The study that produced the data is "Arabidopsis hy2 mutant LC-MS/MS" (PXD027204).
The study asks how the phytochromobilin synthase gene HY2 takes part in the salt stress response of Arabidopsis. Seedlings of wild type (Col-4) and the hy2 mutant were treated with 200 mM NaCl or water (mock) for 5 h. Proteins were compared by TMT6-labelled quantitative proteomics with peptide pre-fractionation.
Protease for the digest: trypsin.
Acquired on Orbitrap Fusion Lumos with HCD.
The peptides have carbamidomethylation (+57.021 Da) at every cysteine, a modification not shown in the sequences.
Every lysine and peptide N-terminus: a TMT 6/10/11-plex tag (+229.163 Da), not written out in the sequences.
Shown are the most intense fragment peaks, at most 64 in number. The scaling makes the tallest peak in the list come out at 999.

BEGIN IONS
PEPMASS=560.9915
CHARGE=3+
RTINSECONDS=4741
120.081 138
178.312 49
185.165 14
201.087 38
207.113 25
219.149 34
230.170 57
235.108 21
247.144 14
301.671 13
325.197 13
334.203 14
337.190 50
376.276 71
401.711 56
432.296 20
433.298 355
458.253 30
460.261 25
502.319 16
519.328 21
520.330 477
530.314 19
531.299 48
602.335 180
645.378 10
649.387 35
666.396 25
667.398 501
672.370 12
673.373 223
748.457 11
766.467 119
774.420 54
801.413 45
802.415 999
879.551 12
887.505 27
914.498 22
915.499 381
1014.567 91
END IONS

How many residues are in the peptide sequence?
Length: 12 residues.

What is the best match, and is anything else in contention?
TEAAAEIVFSGK
Conf.: 99%

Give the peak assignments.
120.081: F immonium; 201.087: EA internal; 207.113: FS-CO internal; 219.149: VF-CO internal; 230.170: whole tag; 235.108: FS internal; 247.144: VF internal; 325.197: y4-H2O++; 334.203: y4++; 376.276: y1; 433.298: y2; 460.261: b2; 502.319: y3-H2O; 520.330: y3; 531.299: b3; 602.335: b4; 645.378: a5; 649.387: y4-H2O; 667.398: y4; 673.373: b5; 748.457: y5-H2O; 766.467: y5; 774.420: a6; 802.415: b6; 879.551: y6; 887.505: a7; 915.499: b7; 1014.567: b8

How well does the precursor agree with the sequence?
Against the calculated m/z of 560.9906, the error is +1.6 ppm.

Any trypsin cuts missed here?
The peptide contains none.

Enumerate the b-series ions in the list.
b2, b3, b4, b5, b6, b7 and b8.